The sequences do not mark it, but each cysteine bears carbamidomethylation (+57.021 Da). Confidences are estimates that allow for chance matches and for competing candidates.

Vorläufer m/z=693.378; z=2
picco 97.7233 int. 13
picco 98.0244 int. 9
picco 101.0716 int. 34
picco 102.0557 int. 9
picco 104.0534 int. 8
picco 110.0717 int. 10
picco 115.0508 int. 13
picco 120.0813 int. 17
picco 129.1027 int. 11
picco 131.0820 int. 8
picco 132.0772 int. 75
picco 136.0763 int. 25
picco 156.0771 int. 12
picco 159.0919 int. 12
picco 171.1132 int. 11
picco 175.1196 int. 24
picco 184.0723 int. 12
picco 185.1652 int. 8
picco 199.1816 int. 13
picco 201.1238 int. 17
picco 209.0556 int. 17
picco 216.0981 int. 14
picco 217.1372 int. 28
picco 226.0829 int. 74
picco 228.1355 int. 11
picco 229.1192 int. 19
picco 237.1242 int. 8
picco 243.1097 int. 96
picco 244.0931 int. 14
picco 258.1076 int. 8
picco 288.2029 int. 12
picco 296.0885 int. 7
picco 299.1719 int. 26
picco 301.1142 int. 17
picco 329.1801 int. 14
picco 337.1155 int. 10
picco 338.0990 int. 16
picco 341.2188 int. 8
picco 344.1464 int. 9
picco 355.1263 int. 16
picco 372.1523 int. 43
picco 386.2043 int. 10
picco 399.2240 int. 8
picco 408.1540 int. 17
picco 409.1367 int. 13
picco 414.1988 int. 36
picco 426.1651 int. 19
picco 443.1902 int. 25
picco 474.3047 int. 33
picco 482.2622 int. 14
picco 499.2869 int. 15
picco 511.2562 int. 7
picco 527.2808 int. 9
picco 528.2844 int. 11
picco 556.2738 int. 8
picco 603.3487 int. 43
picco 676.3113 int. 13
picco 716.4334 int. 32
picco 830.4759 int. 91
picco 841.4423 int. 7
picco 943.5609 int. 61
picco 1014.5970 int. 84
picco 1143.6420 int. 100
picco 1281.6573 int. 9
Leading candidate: NQEALNLESVLR
Reliability: 99%
Modifications: none
Chemical formula: C58H100N18O21
Explained intensity: 59%
From protein: Lamin (NEMVEDRAFT_v1g170348, A7SGD1)
Location: 161-172
Taxon: Nematostella vectensis
Measured neutral mass: 1384.741 Da
Order taken from the database: N1-Q2, S9-V10
What each peak is:
- 101.07: Imm-Q
- 102.06: Imm-E
- 175.12: y1
- 226.08: b2-NH3
- 228.14: LN internal
- 243.11: b2
- 258.11: QE internal
- 288.20: y2
- 299.17: ALN internal
- 341.22: LNL internal
- 355.13: b3-NH3
- 372.15: b3
- 426.17: b4-NH3
- 443.19: b4
- 474.30: y4
- 499.29: y9-NH3++
- 556.27: b5
- 603.35: y5
- 716.43: y6
- 830.48: y7
- 943.56: y8
- 1014.60: y9
- 1143.64: y10

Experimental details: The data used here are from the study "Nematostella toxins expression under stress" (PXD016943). The sample material stems from Nematostella vectensis. Experimental condition: material: whole polyps (3 females pooled); strain: North Carolina population; treatment: control (20 °C, normal conditions). Protease for the digest: trypsin. Spectra from Q Exactive, fragmentation method HCD.